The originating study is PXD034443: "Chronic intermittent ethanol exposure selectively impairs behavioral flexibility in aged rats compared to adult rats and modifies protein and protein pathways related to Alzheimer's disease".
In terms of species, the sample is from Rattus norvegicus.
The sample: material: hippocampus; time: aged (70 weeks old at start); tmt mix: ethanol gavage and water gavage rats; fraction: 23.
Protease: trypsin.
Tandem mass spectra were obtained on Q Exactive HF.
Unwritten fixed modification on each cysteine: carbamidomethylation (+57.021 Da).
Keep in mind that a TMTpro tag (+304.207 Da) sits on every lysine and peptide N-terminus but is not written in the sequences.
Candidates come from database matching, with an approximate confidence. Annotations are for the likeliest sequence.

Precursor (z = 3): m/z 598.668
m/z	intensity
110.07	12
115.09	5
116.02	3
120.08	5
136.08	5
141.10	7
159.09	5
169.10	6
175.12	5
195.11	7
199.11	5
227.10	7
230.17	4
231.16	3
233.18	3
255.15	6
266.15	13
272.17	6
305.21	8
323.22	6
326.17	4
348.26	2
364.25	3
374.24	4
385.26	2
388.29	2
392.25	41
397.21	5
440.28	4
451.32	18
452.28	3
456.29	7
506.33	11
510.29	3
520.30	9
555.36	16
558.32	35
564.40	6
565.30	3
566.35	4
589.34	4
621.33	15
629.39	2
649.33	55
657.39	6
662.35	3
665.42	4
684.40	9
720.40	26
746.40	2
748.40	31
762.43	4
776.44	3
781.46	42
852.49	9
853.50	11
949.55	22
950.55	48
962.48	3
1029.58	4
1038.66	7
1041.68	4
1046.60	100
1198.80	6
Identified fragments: y1 (175.12); y2 (272.17); y3 (385.26); y4 (456.29); y5 (555.36); y6 (684.40); y7 (781.46); y8 (852.49); y9 (949.55); y10 (1046.60); b1 (392.25); b3 (649.33); b4 (748.40); y2-NH3 (255.15); y10-NH3 (1029.58); a1 (364.25); a3 (621.33); a4 (720.40); int PA-CO (141.10); int PA (169.10); int PP (195.11); int PE-CO (199.11); int PE (227.10); int PPA (266.15); int PEV (326.17); int APEV (397.21); int PEVAL (510.29); int PAPEVA (565.30); intact tag (305.21)
Assignment: SPCVPPAPEVALPR (confidence 99%)
Calculated mass: 1792.9830 Da | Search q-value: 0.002 | From protein: Phosphatidylinositol 4,5-bisphosphate 5-phosphatase A (Inpp5j, Q9JMC1) | Residues: 360-373 | Taxon: Rattus norvegicus